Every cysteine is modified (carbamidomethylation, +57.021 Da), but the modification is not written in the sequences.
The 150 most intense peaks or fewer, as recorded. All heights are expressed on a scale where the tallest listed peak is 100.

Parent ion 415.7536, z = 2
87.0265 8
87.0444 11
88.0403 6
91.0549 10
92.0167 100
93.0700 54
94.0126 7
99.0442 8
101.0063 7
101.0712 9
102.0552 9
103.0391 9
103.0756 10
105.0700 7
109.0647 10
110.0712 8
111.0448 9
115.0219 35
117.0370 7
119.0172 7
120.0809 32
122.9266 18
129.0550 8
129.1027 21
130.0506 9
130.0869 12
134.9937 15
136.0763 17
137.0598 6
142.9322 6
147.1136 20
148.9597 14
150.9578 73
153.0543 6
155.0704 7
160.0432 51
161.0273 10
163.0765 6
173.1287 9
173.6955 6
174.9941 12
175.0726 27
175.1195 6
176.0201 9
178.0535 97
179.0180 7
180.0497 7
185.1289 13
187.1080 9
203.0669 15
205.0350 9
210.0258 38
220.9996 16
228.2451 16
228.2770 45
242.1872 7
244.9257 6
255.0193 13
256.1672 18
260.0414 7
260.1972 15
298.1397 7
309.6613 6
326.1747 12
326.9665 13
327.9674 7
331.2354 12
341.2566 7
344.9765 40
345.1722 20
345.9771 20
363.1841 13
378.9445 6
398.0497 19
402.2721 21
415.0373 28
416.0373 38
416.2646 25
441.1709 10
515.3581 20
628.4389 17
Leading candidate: DSLLAAIK (prob. 90%)
Mods: none
Elemental formula: C37H67N9O12
Calculated mass: 829.4909 Da
Precursor error: +2.1 ppm
Matched intensity: 14%
Cleavages seen: 6 of 7
Observed mass: 829.493 Da
Order taken from the database: D1-S2
Peak identities:
147.1136,y_1
260.1972,y_2
331.2354,y_3
402.2721,y_4
515.3581,y_5
628.4389,y_6
203.0669,b_2
129.1027,y_1-H2O
130.0869,y_1-NH3
242.1872,y_2-H2O
298.1397,b_3-H2O
88.0403,a_1
175.0726,a_2

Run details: The analysed material came from Temnothorax nylanderi. Proteins were digested with trypsin. The peptide ions were fragmented by HCD; the mass spectrometer was Q Exactive HF.